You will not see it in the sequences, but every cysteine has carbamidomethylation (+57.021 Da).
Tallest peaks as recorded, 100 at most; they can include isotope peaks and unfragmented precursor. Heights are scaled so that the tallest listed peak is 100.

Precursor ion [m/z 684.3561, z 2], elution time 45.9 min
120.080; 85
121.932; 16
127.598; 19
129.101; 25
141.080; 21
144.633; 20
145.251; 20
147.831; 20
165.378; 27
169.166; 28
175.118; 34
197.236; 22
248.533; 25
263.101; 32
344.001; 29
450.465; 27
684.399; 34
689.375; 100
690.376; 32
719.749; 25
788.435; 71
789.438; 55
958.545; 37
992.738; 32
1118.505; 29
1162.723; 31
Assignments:
  175.12 y1
  689.38 y7
  788.44 y8
  958.55 y10
  263.10 b2
  120.08 Imm-F
  690.38 y7 M+1
  789.44 y8 M+1
Top candidate: FDFGIVGLGVMGR
How sure: 0.90
Modified residues: none; Theoretical neutral mass: 1366.7067 Da; Organism: Flavobacterium johnsoniae

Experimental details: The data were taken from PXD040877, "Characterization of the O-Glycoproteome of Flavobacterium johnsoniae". The sample derives from Flavobacterium johnsoniae UW101. The sample: strain: UW101; material: soluble fraction; extract: SDS-PAGE gel bands, trypsin digest. Protease for the digest: trypsin. Recorded on Orbitrap Fusion Lumos.